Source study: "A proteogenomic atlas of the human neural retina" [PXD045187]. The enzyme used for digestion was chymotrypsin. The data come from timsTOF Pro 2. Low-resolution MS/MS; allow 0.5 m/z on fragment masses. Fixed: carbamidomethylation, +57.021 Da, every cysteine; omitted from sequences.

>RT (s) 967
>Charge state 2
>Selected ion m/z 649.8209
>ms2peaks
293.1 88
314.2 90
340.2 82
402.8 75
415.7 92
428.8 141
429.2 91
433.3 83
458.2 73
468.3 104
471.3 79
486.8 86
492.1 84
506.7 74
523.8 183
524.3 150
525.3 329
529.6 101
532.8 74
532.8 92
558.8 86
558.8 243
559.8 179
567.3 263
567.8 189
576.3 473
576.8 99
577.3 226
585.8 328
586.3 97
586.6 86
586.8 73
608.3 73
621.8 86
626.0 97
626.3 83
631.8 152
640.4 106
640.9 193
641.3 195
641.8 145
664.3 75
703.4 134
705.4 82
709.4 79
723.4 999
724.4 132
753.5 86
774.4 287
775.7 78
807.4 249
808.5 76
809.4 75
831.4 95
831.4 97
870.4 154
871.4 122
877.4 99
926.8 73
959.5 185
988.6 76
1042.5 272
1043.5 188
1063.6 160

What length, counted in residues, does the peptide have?
It has 13 residues.

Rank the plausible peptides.
  GAKGDFPTGKSSF (prob. 99%)

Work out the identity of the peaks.
723.4 y(7)
576.3 b(6)
525.3 y(5)
585.8 y(11)^2
774.4 b(8)
1042.5 y(10)
640.9 precursor-H2O^2
1043.5 y(10) isotope
959.5 b(10)
870.4 y(8)
724.4 y(7) isotope
468.3 y(4)
831.4 b(9)
429.2 b(5)
314.2 b(4)
626.3 y(6)
340.2 y(3)
705.4 y(7)-H2O
608.3 y(6)-H2O

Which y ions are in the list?
y3, y4, y5, y6, y7, y8, y10 and y11.

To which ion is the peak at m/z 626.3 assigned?
m/z 626.3 corresponds to y(6), i.e. the last 6 residues (TGKSSF), charge 1+.

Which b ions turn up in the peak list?
b4, b5, b6, b8, b9 and b10.